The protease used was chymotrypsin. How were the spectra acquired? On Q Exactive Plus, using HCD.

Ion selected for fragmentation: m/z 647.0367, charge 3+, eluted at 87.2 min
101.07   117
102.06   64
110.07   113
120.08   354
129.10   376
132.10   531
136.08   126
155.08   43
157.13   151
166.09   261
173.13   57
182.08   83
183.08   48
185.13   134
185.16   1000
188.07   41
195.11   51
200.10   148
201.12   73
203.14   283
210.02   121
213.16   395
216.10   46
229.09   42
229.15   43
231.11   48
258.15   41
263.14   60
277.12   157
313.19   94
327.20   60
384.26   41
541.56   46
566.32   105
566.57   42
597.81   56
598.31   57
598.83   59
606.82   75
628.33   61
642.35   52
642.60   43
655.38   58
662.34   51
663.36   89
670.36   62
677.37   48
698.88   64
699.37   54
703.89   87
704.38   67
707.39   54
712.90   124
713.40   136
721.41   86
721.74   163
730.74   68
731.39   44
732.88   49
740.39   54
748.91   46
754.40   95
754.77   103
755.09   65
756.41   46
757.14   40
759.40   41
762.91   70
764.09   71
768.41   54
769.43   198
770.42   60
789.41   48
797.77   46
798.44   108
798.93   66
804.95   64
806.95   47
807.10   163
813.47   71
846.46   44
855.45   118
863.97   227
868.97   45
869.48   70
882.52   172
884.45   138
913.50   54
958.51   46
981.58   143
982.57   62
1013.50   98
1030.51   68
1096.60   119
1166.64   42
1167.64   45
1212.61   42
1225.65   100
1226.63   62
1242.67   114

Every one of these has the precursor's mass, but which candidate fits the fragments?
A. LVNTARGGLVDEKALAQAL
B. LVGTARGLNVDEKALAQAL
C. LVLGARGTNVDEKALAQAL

A, i.e. LVNTARGGLVDEKALAQAL.

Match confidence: very high
Annotated peaks:
132.10 → y1
203.14 → y2
958.51 → y9
806.95 → y16^2+
863.97 → y17^2+
913.50 → y18^2+
213.16 → b2
327.20 → b3
655.38 → b6
769.43 → b8
882.52 → b9
981.58 → b10
1096.60 → b11
1225.65 → b12
677.37 → b13^2+
712.90 → b14^2+
804.95 → b16^2+
868.97 → b17^2+
185.13 → y2-18
313.19 → y3-18
798.44 → y16-17^2+
855.45 → y17-17^2+
703.89 → b14-18^2+
704.38 → b14-17^2+
185.16 → a2
384.26 → internal KALA
101.07 → Imm-Q
102.06 → Imm-E
713.40 → b14^2+ 13C